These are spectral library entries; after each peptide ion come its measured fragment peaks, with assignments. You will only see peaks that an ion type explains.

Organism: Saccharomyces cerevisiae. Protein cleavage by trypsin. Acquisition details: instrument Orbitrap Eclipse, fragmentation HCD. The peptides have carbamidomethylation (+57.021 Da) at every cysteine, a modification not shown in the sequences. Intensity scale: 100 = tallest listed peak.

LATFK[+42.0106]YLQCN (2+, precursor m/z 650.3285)
[120.081, 26%] <imm F>
[126.092, 100%] <imm K(ac)-17>
[133.043, 13%] <imm C(cam)>
[133.061, 27%] <y1>
[136.076, 41%] <imm Y>
[143.118, 12%] <imm K(ac)>
[185.129, 12%] <b2>
[268.166, 11%] <b3-18>
[275.082, 15%] <y2-18>
[276.066, 14%] <y2-17>
[293.093, 69%] <y2>
[403.141, 14%] <y3-18>
[419.230, 15%] <int(TFK[+42.0106])>
[481.246, 10%] <int(FK[+42.0106]Y)>
[603.352, 10%] <b5>
[748.403, 16%] <b6-18>
[766.411, 19%] <b6>
Estimated confidence: secure

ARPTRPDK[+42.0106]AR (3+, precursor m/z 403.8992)
[112.087, 6%] <imm R-17>
[126.091, 100%] <imm K(ac)-17>
[158.093, 6%] <y1-17>
[175.119, 36%] <y1>
[211.120, 20%] <b2-17>
[228.146, 6%] <b2>
[314.675, 4%] <y5^2+>
[384.217, 6%] <y6-17^2+>
[397.718, 15%] <b7^2+>
[416.262, 14%] <y3>
[482.770, 6%] <b8^2+>
[491.776, 36%] <y8^2+>
[531.290, 5%] <y4>
[628.342, 15%] <y5>
Estimated confidence: secure

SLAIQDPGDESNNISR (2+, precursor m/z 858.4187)
[157.134, 6%] <int(LA-28)>
[173.129, 13%] <a2>
[175.119, 6%] <y1>
[185.129, 2%] <int(LA)>
[201.124, 21%] <b2>
[242.150, 4%] <int(IQ)>
[244.093, 10%] <int(QD)>
[262.152, 5%] <y2>
[272.161, 44%] <b3>
[313.188, 2%] <int(AIQ)>
[342.178, 2%] <int(NNI)>
[357.177, 6%] <int(IQD)>
[357.250, 6%] <a4>
[385.246, 6%] <b4>
[428.215, 4%] <int(AIQD)>
[544.753, 9%] <y10^2+>
[628.332, 3%] <b6>
[690.355, 6%] <y6>
[819.396, 11%] <y7>
[934.427, 4%] <y8>
[991.445, 5%] <y9>
[1071.475, 4%] <y10-17>
[1088.498, 100%] <y10>
[1186.500, 2%] <y11-17>
[1203.524, 20%] <y11>
[1313.568, 2%] <y12-18>
[1314.562, 10%] <y12-17>
[1331.584, 15%] <y12>
[1444.664, 3%] <y13>
[1515.704, 2%] <y14>
Estimated confidence: secure